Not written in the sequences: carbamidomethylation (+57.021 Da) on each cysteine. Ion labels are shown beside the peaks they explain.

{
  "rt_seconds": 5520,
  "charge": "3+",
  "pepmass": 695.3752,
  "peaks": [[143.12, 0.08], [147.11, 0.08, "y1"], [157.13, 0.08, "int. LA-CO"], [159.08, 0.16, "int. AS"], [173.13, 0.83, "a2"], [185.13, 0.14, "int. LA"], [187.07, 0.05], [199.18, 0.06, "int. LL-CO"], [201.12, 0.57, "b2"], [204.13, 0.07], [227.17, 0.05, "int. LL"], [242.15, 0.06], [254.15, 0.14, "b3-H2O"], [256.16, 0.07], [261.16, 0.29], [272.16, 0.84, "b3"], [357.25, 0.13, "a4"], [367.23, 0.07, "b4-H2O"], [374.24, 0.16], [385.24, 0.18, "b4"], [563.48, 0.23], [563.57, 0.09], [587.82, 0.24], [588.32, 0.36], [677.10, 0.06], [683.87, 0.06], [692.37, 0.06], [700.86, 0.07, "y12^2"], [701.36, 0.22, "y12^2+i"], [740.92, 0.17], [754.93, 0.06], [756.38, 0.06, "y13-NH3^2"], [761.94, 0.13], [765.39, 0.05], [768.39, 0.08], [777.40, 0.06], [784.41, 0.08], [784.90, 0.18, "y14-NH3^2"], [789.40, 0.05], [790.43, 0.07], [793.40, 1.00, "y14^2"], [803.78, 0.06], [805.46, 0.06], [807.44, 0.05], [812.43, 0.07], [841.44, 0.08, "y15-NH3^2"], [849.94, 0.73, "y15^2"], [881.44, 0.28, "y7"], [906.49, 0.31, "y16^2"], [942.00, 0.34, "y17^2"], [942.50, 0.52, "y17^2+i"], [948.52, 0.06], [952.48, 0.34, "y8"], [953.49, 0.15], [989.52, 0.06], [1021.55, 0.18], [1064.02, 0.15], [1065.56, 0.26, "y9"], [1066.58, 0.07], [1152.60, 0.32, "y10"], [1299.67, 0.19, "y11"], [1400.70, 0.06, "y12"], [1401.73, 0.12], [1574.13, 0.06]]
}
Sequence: SLALLGQTFSLASSFRQEK isolated at M+1 (confidence 90%)
Elemental formula: C93H151N25O29
Bond coverage: 11 of 18
From protein: SURP and G-patch domain-containing protein 2 (SUGP2, Q8IX01)
Species: Homo sapiens
Precursor neutral mass: 2083.104 Da (M+1 peak)
Residues the ladder does not order: S1-L2, G6-Q7, S13-E18

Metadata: Sample organism: Homo sapiens. The sample: strain: NB4; material: cells; medium: RPMI-1640; method: label-free nanoLC-MS/MS, Q Exactive, Top10 HCD. Protein cleavage by trypsin. Fragmentation used: HCD.